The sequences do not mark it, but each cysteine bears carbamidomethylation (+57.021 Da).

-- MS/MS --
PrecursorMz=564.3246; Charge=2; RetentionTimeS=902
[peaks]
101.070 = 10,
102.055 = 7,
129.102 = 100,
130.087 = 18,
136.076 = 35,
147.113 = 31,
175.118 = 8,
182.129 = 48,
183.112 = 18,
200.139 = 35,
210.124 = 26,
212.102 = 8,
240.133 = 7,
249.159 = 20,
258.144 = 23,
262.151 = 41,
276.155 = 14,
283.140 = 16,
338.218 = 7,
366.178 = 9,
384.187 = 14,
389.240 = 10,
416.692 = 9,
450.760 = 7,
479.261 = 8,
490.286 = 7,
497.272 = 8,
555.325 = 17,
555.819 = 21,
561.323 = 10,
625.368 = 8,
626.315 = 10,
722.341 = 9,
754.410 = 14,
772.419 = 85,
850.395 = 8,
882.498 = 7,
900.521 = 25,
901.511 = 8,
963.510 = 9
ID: QVKPNATLEK
Confidence in the match: very strong
Chemical formula: C49H86N14O16 | Bonds covered: 7 of 9 | Order taken from the database: Q1-V2, P4-N5
Fragment matches: 101.070: a1, 102.055: imm E, 129.102: y1-H2O, 130.087: y1-NH3, 147.113: y1, 200.139: a2, 210.124: b2-H2O, 212.102: int PN, 258.144: y2-H2O, 276.155: y2, 283.140: int PNA, 338.218: b3-H2O, 384.187: int PNAT, 389.240: y3, 450.760: y8++, 490.286: y4, 497.272: int PNATL, 555.325: p-H2O++, 561.323: y5, 626.315: int PNATLE, 754.410: y7-H2O, 772.419: y7, 882.498: y8-H2O, 900.521: y8

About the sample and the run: Sample details: run type: standard. Fragmented using HCD. Origin: chemical peptide synthesis.